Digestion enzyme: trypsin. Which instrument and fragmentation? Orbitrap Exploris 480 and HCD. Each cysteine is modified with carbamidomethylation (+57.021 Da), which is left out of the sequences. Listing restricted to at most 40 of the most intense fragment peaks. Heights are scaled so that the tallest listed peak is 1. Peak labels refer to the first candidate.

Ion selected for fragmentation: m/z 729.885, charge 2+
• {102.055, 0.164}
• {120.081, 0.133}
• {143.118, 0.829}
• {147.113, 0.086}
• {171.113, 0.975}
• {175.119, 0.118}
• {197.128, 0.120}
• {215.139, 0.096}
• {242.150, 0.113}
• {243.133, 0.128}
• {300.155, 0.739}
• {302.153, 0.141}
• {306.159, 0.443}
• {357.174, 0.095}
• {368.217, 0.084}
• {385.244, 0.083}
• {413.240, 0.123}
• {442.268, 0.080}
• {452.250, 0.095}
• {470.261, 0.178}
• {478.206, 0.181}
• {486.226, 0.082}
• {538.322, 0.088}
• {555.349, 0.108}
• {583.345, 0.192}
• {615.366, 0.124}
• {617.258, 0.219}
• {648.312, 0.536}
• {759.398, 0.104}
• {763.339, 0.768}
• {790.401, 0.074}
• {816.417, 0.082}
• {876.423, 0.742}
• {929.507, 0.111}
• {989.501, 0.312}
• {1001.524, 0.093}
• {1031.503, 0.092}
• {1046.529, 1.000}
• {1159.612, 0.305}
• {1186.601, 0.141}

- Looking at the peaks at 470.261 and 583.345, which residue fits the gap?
  The distance between the peaks is 113.084, which fits the residue mass of leucine or isoleucine (L/I), 113.084.

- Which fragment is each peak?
  y1	175.119
y2	306.159
y4	478.206
y6	648.312
y7	763.339
y8	876.423
y9	989.501
y10	1046.529
y11	1159.612
b2	171.113
b3	300.155
b4	413.240
b5	470.261
b6	583.345
b5-H2O	452.250
a2	143.118
a4	385.244
a5	442.268
a6	555.349
int LE-CO	215.139
int LE	243.133
E immonium	102.055

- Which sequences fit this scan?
  GLELGLIDGLGDMR (high)
Apparently also in the isolation window: AVAAGIPVILVNAEINQEGLAK (3+, m/z 730.76): y1 147.113, b3 242.150, y7 759.398, y9 1001.524, y11 1186.601